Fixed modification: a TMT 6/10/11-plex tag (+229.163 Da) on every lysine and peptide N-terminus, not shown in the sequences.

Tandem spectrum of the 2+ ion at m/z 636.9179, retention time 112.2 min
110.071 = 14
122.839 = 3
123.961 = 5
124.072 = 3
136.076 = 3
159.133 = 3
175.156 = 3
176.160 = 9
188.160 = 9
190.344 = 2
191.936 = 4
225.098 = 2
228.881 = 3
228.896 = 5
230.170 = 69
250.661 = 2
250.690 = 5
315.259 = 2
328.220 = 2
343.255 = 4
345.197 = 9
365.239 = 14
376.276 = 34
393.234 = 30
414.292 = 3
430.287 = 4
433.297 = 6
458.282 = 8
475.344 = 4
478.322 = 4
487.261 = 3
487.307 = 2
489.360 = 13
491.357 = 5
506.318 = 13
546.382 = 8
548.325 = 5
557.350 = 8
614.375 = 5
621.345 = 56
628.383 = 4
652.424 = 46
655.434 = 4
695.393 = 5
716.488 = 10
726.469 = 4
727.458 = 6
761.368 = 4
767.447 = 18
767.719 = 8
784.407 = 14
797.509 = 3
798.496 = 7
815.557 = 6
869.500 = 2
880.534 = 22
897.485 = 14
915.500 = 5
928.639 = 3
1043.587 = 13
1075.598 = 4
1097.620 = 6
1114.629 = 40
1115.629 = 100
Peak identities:
- y1 +K, 376.276
- y2 +V, 475.344
- y3 +A, 546.382
- y5 +GL, 716.488
- y6 +V, 815.557
- y7 +L, 928.639
- b1 +D, 345.197
- b2 +L, 458.282
- b3 +V, 557.350
- b4 +G, 614.375
- b5 +L, 727.458
- b6 +A, 798.496
- a2, 430.287
- whole tag, 230.170
Leading candidate: DLVGLAVK (prob. 99%)
Molecular formula: C53[13C]8H107N11[15N]2O15
Calculated mass: 1271.8219 Da
Bonds covered: 7 of 7
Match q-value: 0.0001
Observed mass: 1271.821 Da
Order not shown by the fragments: none

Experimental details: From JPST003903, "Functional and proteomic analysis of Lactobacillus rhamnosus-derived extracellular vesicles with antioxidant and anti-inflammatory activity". Biological source: Lacticaseibacillus rhamnosus. The study compares the proteomes of naturally secreted extracellular vesicles (EVs) and artificially generated cell-derived vesicles (CDVs) from a water kefir isolate of Lactobacillus rhamnosus. The vesicle types were also compared in antioxidant and anti-inflammatory cell assays. Six samples were TMT 6-plex labelled and pooled into one LC-MS/MS run. Proteins were proteolysed with trypsin. The technique used to fragment the peptides was HCD.